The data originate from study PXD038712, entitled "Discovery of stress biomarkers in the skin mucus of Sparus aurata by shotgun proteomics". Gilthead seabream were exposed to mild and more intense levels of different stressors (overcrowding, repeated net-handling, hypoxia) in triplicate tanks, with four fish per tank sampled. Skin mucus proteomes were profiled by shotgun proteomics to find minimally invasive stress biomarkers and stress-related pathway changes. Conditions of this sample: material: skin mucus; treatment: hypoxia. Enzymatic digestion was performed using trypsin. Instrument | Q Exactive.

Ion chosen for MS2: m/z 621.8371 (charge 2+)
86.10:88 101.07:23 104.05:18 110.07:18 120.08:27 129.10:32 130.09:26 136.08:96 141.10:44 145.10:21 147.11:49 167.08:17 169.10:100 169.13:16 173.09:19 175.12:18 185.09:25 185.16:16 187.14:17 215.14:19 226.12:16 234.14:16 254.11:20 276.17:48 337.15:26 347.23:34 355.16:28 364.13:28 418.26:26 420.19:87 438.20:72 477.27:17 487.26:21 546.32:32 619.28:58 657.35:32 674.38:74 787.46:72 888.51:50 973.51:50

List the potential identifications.
1. [Gln->pyro-Glu]-QAATTLQQASLK [very strong, 99%]

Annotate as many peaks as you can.
Imm-L/I 86.10
Imm-Q 101.07
y1-H2O 129.10
y1-NH3 130.09
internal AT-CO 145.10
y1 147.11
internal AT 173.09
internal TL-CO 187.14
internal TL 215.14
a3 226.12
b3 254.11
b4-H2O 337.15
y3 347.23
b4 355.16
y4 418.26
b5-H2O 438.20
y5 546.32
y6-NH3 657.35
y6 674.38
y7 787.46
y8 888.51

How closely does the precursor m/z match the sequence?
Calc. m/z 621.8381, error -1.5 ppm.

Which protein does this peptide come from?
Stress-70 protein, mitochondrial (HSPA9, A0A671VRA1), residues 632 to 643; the same sequence is also encoded elsewhere (other genes: 1).